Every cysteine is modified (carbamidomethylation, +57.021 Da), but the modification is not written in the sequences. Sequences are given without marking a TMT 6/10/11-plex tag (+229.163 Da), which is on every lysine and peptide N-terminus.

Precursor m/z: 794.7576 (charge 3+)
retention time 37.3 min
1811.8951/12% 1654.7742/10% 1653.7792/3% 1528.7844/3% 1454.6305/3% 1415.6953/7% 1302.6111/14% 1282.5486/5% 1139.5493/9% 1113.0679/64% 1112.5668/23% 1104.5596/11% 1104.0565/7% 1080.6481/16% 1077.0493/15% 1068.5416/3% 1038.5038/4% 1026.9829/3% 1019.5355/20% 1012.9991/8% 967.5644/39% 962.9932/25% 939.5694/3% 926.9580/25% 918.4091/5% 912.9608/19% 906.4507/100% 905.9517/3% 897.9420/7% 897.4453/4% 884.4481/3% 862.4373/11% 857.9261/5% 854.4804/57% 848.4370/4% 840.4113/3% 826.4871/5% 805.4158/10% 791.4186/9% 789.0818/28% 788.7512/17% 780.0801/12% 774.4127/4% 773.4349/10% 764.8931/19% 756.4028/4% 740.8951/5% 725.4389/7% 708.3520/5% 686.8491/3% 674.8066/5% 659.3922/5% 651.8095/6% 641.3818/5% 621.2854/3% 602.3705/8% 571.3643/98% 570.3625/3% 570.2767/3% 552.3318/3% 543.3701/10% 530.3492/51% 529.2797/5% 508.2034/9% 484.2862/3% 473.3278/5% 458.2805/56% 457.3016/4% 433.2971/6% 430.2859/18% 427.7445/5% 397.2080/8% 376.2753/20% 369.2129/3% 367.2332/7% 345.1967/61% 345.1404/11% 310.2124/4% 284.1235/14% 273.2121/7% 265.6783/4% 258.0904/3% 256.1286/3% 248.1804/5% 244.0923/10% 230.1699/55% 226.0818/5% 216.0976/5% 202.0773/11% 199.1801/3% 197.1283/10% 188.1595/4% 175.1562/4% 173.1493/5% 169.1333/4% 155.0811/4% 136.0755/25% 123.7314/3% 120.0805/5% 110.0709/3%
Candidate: DILPGEIIYTNENEPGK plus a sodium ion in place of a proton (+21.982 Da), site not determined (confidence 90%)
Assigned peaks: {"imm. Y": 136.0755, "internal PG": 155.0811, "internal TN": 216.0976, "internal NE-18": 226.0818, "whole tag": 230.1699, "internal NE": 244.0923, "y3^2": 265.6783, "internal PGE": 284.1235, "b1": 345.1967, "y1": 376.2753, "internal LPGE": 397.2080, "a2": 430.2859, "y2": 433.2971, "b2": 458.2805, "y3": 530.3492, "a3": 543.3701, "y8^2": 570.2767, "b3": 571.3643, "y4-18": 641.3818, "y9^2": 651.8095, "y4": 659.3922, "y10^2": 708.3520, "b5": 725.4389, "y5-17": 756.4028, "y11^2": 764.8931, "y5": 773.4349, "p-18^3": 788.7512, "p-17^3": 789.0818, "a6": 826.4871, "b6": 854.4804, "y13^2": 857.9261, "y14-18^2": 897.4453, "y14-17^2": 897.9420, "y14^2": 906.4507, "a7": 939.5694, "y15^2": 962.9932, "b7": 967.5644, "y16^2": 1019.5355, "y7": 1038.5038, "b8": 1080.6481, "y8": 1139.5493, "y9": 1302.6111, "y10": 1415.6953, "y11": 1528.7844, "y14": 1811.8951}

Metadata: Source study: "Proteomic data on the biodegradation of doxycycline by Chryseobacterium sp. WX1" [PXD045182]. The sample originates from Chryseobacterium sp. P567. A doxycycline-degrading bacterium, Chryseobacterium sp. WX1, was studied to understand the molecular basis of doxycycline degradation. Cells were grown in triplicate in degradation medium with or without doxycycline (50 mg/L) for 24 h, and proteomes were compared by TMT-labelled quantitative proteomics, with the pooled TMT sample fractionated into 14 runs. Experimental condition: strain: WX1; material: cells; time: 24 h; medium: doxycycline degradation medium. Digestion was done with trypsin. Tandem mass spectra were obtained on Orbitrap Exploris 480 by means of HCD fragmentation.